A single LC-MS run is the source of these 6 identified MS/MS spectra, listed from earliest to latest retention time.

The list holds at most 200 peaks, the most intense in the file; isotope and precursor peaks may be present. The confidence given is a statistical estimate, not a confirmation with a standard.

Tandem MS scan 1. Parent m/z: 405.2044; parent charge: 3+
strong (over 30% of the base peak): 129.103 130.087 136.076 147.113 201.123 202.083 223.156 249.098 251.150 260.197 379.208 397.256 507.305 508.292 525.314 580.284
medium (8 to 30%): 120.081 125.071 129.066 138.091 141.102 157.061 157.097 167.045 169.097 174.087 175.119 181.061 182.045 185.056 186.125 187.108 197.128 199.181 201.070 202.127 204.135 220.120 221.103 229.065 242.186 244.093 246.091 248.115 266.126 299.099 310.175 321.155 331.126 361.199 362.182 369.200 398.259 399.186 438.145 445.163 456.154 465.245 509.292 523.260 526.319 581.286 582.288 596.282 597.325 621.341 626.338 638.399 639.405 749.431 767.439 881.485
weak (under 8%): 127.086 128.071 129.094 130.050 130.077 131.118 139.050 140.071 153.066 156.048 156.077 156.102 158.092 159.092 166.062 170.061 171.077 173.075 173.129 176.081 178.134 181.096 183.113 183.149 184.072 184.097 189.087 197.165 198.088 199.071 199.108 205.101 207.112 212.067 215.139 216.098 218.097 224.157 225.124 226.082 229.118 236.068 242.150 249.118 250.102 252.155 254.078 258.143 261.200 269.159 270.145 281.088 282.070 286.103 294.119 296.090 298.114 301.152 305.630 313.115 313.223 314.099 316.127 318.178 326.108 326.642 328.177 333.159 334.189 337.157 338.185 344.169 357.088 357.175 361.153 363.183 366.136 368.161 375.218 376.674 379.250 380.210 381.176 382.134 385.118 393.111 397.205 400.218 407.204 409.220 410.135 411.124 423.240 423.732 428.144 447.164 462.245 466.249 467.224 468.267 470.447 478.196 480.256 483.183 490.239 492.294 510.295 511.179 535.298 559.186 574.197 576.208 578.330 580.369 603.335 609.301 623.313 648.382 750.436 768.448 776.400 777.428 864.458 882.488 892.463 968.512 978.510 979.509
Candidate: MNSNEIQHIK (99%)
Residues the ladder does not order: M1-N2
Assigned peaks:
147.113: y(1) +K
260.197: y(2) +I
397.256: y(3) +H
525.314: y(4) +Q
638.399: y(5) +I
767.439: y(6) +E
881.485: y(7) +N
968.512: y(8) +S
246.091: b(2) +MN
447.164: b(4) +SN
576.208: b(5) +E
129.103: y(1)-H2O
130.087: y(1)-NH3
242.186: y(2)-H2O
507.305: y(4)-H2O
508.292: y(4)-NH3
749.431: y(6)-H2O
375.218: y(6)-H2O(2+)
864.458: y(7)-NH3
229.065: b(2)-NH3
559.186: b(5)-NH3
218.097: a(2)
298.114: int(NSN-H2O)
313.115: int(SNE-H2O)
316.127: int(NSN)
331.126: int(SNE)
357.175: int(NEI)
379.208: int(IQH)
492.294: int(IQHI)
261.200: y(2)+i
380.210: int(IQH)+i
398.259: y(3)+i
509.292: y(4)-NH3+i
510.295: y(4)-NH3+2i
526.319: y(4)+i
639.405: y(5)+i
750.436: y(6)-H2O+i
768.448: y(6)+i
882.488: y(7)+i

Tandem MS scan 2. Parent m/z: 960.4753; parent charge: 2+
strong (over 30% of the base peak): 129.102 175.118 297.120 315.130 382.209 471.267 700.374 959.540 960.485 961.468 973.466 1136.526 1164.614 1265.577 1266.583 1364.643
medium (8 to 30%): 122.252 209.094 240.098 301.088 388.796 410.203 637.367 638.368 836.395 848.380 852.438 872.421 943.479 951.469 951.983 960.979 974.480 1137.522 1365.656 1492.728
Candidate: EQGLKVEYTGDTQPAQR (99%)
Residues the ladder does not order: E1-G3, G10-D11, T12-Q13, P14-Q16
Assigned peaks:
175.118: y(1) +R
471.267: y(4) +PAQ
700.374: y(6) +TQ
872.421: y(8) +GD
973.466: y(9) +T
1136.526: y(10) +Y
1265.577: y(11) +E
1364.643: y(12) +V
1492.728: y(13) +K
315.130: b(3) +EQG
240.098: b(2)-H2O
297.120: b(3)-H2O
410.203: b(4)-H2O
637.367: b(6)-H2O
951.469: prec-H2O(2+)
1137.522: y(10)+i
1266.583: y(11)+i
1365.656: y(12)+i

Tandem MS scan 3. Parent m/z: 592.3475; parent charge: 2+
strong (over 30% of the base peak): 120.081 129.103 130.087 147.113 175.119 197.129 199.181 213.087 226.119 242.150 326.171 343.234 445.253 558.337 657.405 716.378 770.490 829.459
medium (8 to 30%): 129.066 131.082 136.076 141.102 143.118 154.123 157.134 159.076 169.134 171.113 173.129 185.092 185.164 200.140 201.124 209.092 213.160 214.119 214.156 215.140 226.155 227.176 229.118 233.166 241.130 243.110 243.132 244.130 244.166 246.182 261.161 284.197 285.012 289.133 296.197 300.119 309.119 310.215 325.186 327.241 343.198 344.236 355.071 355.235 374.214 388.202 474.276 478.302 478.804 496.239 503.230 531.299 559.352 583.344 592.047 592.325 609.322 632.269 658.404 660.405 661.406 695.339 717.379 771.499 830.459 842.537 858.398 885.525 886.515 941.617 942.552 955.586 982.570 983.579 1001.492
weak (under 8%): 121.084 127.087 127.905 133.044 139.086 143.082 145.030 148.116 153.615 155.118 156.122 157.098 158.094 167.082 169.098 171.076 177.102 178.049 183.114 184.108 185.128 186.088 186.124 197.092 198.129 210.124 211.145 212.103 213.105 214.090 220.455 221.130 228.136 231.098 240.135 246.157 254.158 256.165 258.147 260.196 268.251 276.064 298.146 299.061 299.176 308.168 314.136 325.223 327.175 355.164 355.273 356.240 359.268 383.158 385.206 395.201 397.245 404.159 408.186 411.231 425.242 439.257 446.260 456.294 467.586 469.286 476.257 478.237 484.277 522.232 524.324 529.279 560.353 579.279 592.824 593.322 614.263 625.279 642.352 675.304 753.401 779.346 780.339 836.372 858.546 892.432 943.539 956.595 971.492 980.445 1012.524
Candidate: AGILIGQGMPVK (99%)
Residues the ladder does not order: A1-G2, G6-Q7
Assigned peaks:
147.113: y(1) +K
246.182: y(2) +V
343.234: y(3) +P
474.276: y(4) +M
531.299: y(5) +G
716.378: y(7) +GQ
829.459: y(8) +I
942.552: y(9) +L
129.066: b(2) +AG
242.150: b(3) +I
355.235: b(4) +L
129.103: y(1)-H2O
130.087: y(1)-NH3
325.223: y(3)-H2O
214.156: a(3)
327.241: a(4)
583.344: prec-H2O(2+)
243.110: int(GQG)
284.197: int(GIL)
148.116: y(1)+i
344.236: y(3)+i
356.240: b(4)+i
717.379: y(7)+i
830.459: y(8)+i

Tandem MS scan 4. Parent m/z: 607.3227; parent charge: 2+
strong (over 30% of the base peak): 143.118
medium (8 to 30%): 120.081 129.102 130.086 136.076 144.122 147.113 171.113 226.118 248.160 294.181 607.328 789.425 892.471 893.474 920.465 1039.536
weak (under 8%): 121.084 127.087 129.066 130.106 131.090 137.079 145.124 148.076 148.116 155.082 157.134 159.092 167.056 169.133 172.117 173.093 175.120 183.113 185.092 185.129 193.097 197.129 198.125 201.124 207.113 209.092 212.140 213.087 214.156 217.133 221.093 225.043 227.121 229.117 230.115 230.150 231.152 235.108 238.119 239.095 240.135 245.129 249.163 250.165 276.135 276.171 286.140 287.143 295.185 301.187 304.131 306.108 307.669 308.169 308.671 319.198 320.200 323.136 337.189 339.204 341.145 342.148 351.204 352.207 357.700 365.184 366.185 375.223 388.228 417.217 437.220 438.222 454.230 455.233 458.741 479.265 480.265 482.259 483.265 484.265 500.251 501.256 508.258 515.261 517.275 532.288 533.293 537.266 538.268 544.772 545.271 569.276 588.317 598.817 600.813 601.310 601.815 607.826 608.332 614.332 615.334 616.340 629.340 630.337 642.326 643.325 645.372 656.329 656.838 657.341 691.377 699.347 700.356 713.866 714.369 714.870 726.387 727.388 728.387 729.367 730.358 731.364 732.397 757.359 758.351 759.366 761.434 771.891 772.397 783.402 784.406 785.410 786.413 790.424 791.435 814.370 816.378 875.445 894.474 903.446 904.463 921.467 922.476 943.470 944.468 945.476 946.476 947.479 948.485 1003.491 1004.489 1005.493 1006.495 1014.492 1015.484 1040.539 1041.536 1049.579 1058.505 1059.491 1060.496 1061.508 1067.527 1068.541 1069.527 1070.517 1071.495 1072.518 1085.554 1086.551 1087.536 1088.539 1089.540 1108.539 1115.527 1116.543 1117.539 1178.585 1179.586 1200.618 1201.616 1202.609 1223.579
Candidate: RVFELSGMFK (99%)
Residues the ladder does not order: R1-E4
Assigned peaks:
147.113: y(1) +K
294.181: y(2) +F
569.276: y(5) +SGM
532.288: b(4)
645.372: b(5) +L
732.397: b(6) +S
789.425: b(7) +G
920.465: b(8) +M
1067.527: b(9) +F
129.102: y(1)-H2O
130.086: y(1)-NH3
276.171: y(2)-H2O
276.135: y(5)-H2O(2+)
1039.536: y(9)-H2O
515.261: b(4)-NH3
357.700: b(6)-H2O(2+)
772.397: b(7)-NH3
903.446: b(8)-NH3
761.434: a(7)
892.471: a(8)
120.081: immonium F
121.084: immonium F+i
130.106: y(1)-H2O+i
131.090: y(1)-NH3+i
148.116: y(1)+i
295.185: y(2)+i
533.293: b(4)+i
790.424: b(7)+i
893.474: a(8)+i
894.474: a(8)+2i
921.467: b(8)+i
922.476: b(8)+2i
1040.539: y(9)-H2O+i
1041.536: y(9)-H2O+2i

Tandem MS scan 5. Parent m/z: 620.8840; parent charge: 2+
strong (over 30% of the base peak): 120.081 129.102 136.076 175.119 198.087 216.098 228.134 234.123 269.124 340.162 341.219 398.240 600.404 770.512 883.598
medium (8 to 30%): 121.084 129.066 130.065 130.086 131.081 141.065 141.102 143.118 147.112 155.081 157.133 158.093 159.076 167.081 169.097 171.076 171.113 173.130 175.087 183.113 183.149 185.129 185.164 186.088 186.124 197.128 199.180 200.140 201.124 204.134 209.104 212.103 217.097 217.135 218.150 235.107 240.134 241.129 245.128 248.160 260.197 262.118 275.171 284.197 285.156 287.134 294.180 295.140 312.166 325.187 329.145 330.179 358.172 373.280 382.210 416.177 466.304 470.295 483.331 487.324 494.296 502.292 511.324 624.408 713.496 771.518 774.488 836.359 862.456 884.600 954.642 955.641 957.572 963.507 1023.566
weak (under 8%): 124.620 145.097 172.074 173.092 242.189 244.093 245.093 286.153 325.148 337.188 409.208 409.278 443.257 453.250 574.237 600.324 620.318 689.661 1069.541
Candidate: AGGTAIGIINLLK (99%)
Residues the ladder does not order: A1-G2
Assigned peaks:
147.112: y(1) +K
260.197: y(2) +L
373.280: y(3) +L
487.324: y(4) +N
600.404: y(5) +I
713.496: y(6) +I
770.512: y(7) +G
883.598: y(8) +I
954.642: y(9) +A
129.066: b(2) +AG
186.088: b(3) +G
287.134: b(4) +T
358.172: b(5) +A
129.102: y(1)-H2O
130.086: y(1)-NH3
470.295: y(4)-NH3
269.124: b(4)-H2O
340.162: b(5)-H2O
453.250: b(6)-H2O
158.093: a(3)
330.179: a(5)
198.087: int(GGT-H2O)
216.098: int(GGT)
284.197: int(IGI)
341.219: int(IIN)
398.240: int(GIIN)
771.518: y(7)+i
884.600: y(8)+i
955.641: y(9)+i

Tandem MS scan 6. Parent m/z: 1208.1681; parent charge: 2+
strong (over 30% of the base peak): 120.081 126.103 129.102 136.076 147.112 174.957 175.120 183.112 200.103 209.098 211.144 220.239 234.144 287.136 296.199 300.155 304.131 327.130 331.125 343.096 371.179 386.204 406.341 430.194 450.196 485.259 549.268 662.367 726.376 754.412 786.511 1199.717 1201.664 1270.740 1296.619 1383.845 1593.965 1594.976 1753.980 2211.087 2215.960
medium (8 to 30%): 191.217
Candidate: YSAQVIC[Carbamidomethyl]PIIAGGDAIGAVIIVSK (90%)
Residues the ladder does not order: Y1-Q4, P8-I9, G12-I16, G17-V22
Assigned peaks:
147.112: y(1) +K
234.144: y(2) +S
786.511: y(8)
1199.717: y(13)
1270.740: y(14) +A
1383.845: y(15) +I
1593.965: y(17) +PI
1753.980: y(18) +C[Carbamidomethyl]
450.196: b(4)
549.268: b(5) +V
129.102: y(1)-H2O
304.131: b(3)-H2O
287.136: int(SAQ)
300.155: int(DAI)
386.204: int(SAQV)
136.076: immonium Y
1594.976: y(17)+i

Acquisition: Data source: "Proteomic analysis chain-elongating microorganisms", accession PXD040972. The sample: organism: Clostridium kluyveri-dominated enrichment culture; material: cell pellet; medium: mineral medium. Proteins were digested with trypsin. Acquisition details: instrument Q Exactive, fragmentation HCD.